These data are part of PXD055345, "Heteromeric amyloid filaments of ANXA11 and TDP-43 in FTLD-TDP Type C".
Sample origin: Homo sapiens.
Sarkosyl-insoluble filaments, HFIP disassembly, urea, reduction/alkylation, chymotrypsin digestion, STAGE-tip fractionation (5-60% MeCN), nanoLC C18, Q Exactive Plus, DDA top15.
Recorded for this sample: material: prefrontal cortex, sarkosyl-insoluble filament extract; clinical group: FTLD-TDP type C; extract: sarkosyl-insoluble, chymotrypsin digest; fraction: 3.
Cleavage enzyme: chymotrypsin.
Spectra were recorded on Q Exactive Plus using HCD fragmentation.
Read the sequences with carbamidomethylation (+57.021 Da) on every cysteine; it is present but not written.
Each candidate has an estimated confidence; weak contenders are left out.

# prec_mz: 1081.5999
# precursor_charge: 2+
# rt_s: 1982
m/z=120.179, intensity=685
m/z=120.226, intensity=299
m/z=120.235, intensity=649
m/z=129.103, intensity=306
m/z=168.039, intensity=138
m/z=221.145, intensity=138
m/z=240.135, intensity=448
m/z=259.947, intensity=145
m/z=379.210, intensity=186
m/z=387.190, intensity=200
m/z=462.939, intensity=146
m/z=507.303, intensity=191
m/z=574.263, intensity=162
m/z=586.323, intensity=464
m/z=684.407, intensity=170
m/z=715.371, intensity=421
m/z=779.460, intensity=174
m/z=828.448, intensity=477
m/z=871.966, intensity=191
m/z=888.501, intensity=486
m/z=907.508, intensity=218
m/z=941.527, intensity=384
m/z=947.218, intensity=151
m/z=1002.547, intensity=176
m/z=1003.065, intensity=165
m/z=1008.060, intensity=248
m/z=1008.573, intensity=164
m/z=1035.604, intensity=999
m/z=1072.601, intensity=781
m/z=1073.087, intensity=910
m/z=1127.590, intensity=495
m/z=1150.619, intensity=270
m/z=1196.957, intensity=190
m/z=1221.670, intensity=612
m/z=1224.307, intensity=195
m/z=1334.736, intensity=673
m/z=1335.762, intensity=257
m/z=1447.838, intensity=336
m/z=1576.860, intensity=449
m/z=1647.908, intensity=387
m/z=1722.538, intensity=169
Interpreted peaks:
* 379.21 = y3
* 507.30 = y4
* 779.46 = y7
* 907.51 = y8
* 1035.60 = y9
* 1150.62 = y10
* 1221.67 = y11
* 1334.74 = y12
* 1447.84 = y13
* 1576.86 = y14
* 1647.91 = y15
* 888.50 = y16 2+
* 1002.55 = y18 2+
* 387.19 = b4
* 586.32 = b6
* 715.37 = b7
* 828.45 = b8
* 941.53 = b9
* 1127.59 = b11
* 240.14 = b3-H2O
* 1072.60 = p-H2O 2+
* 1073.09 = p-NH3 2+
Top hit: GTVEKAEIIADKQSGKKRGF (prob. 0.99)
Modifications: none; Theoretical neutral mass: 2161.1855 Da; Precursor error: -0.1 ppm; Bond coverage: 13 of 19; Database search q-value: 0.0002; Species: Homo sapiens